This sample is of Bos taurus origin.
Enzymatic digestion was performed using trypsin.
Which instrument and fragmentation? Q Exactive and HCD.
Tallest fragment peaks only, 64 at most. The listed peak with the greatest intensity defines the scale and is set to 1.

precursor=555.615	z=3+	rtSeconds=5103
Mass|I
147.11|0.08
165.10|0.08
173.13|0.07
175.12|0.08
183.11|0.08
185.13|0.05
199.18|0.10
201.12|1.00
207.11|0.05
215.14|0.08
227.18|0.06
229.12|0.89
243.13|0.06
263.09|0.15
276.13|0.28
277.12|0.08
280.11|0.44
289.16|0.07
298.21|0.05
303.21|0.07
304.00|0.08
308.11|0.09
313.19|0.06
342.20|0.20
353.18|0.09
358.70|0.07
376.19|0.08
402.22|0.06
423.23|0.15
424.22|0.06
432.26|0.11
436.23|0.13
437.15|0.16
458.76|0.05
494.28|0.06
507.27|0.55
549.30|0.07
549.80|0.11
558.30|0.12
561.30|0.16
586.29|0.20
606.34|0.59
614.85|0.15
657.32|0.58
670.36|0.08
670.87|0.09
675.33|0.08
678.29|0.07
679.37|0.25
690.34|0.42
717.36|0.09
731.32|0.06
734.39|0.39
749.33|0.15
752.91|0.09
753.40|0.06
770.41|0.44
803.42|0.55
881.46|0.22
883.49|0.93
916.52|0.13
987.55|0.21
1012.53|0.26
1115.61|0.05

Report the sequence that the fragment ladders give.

Precursor at m/z 555.615 and 3+, hence neutral mass 1663.823 Da.

The y ions, taken from the C-terminus, build up from water plus a proton (19.018):
y1 147.11: +128.09 = K
y2 303.21: +156.10 = R
y3 432.26: +129.05 = E
y4 561.30: +129.04 = E
y5 690.34: +129.04 = E
y6 803.42: +113.08 = L/I
y7 916.52: +113.10 = L/I
y8 987.55: +71.03 = A
y9 1115.61: +128.06 = Q
Spacing between the final y ion and MH+: 549.22 = unidentified residues

b series | from N-terminus | start H+ (1.007):
b2 308.11: +307.10 = a gap consistent with C(+57.02) + F
b3 437.15: +129.04 = E
b5 678.29: +241.14 = a gap consistent with L/I + Q
b6 749.33: +71.04 = A

b 437.15 plus y 1115.61 differs from the neutral mass plus two protons by 113.08 = L/I

Putting the steps together: [307.10]ELQALLEEERK. This is not a full sequence. Any L could be I.

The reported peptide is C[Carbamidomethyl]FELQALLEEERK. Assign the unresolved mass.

Gap 307.10 -> C[Carbamidomethyl]F (307.099)
Peptide mass: 1663.824 Da (calculated).

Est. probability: 99%
Fragment assignments: 147.11 y(1); 280.11 a(2); 298.21 internal ALL; 303.21 y(2); 308.11 b(2); 313.19 internal LQA; 402.22 y(6)^2+; 432.26 y(3); 437.15 b(3); 458.76 y(7)^2+; 494.28 y(8)^2+; 549.30 y(9)-H2O^2+; 549.80 y(9)-NH3^2+; 558.30 y(9)^2+; 561.30 y(4); 606.34 y(10)-NH3^2+; 614.85 y(10)^2+; 670.36 y(11)-H2O^2+; 670.87 y(11)-H2O^2+ isotope; 678.29 b(5); 679.37 y(11)^2+; 690.34 y(5); 731.32 b(6)-H2O; 749.33 b(6); 752.91 y(12)^2+; 803.42 y(6); 916.52 y(7); 987.55 y(8); 1115.61 y(9)
Likely co-fragmented peptide: VELIAYFEK (2+, m/z 556.30): 229.12 b(2); 342.20 b(3); 423.23 y(3); 586.29 y(4); 657.32 y(5); 770.41 y(6); 883.49 y(7); 1012.53 y(8)